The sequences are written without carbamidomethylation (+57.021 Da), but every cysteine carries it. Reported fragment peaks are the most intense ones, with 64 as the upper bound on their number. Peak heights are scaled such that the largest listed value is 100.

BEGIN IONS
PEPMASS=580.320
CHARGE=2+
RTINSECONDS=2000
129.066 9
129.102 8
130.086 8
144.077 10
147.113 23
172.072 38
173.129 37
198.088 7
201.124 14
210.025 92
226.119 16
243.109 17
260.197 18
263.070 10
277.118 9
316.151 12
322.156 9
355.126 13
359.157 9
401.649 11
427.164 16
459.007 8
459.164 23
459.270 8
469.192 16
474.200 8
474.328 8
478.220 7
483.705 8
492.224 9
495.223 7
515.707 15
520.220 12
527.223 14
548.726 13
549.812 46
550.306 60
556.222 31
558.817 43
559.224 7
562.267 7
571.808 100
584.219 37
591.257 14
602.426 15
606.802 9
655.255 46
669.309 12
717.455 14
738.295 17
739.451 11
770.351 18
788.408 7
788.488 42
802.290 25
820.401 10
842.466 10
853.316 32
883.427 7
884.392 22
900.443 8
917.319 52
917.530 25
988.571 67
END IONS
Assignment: [Carbamyl]-QAEADKTILK (fairly confident)
Mods: carbamylation on the N-terminus
Protein's organism: Dehalococcoides mccartyi
Measured neutral mass: 1158.625 Da
Order taken from the database: T7-I8
Fragment matches: p-NH3++ 571.808; y9 988.571; y7 788.488; b1 172.072; y8 917.530; y1 147.113; y2 260.197; b2 243.109; y5 602.426; y6 717.455; b3-NH3 355.126; a1 144.077; y1-H2O 129.102; y1-NH3 130.086; y8++ 459.270; y4 474.328; b8 900.443; b8-NH3 883.427

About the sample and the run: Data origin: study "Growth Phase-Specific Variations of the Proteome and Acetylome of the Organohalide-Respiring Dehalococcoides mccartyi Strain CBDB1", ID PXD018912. The sample under study is from Dehalococcoides mccartyi CBDB1. Urea lysis with freeze/thaw and sonication, DTT/IAA, trypsin digestion, C18 desalting; acetyl-lysine peptides enriched with PTMScan antibody beads; nanoLC C18 100 min gradient, Orbitrap Fusion or Q Exactive HF, HCD data-dependent acquisition. Experimental condition: strain: CBDB1; material: cells; medium: carbonate-buffered synthetic medium with acetate, hydrogen and 1,2,3-trichlorobenzene. Proteolysis was carried out with trypsin.